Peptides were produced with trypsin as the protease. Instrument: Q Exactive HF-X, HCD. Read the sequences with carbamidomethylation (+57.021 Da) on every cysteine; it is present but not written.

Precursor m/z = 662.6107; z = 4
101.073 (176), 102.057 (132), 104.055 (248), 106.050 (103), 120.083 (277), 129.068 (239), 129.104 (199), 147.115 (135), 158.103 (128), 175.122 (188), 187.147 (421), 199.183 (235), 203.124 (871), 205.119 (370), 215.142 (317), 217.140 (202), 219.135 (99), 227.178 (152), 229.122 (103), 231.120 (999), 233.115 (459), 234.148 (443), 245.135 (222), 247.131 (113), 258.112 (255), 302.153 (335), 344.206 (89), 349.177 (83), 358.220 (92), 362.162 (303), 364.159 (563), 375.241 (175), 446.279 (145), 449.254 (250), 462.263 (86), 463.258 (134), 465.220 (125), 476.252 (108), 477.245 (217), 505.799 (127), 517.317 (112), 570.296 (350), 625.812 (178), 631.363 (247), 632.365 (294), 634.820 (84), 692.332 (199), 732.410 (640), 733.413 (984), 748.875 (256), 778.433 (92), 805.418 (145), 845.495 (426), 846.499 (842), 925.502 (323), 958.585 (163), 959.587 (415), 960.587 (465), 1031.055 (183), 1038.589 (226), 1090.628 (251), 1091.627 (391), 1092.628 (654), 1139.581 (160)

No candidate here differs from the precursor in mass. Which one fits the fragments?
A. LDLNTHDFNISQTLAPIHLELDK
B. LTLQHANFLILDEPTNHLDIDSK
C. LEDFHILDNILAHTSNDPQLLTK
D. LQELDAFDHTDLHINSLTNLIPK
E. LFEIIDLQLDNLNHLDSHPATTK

Best fit: B
The counts of b and y ions that match are 2 for A, 14 for B, 1 for C, 1 for D and 1 for E.

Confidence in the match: near certain, 99%
Fragment ions:
mz,ion
101.073,immonium Q
102.057,immonium E
120.083,immonium F
129.104,y1-H2O
147.115,y1
187.147,a2
215.142,b2
234.148,y2
349.177,y3
462.263,y4
463.258,b8++
570.296,y10++
625.812,y11-H2O++
634.820,y11++
692.332,y12++
748.875,y13++
778.433,b7
805.418,y14++
925.502,b8
1038.589,b9
1139.581,y10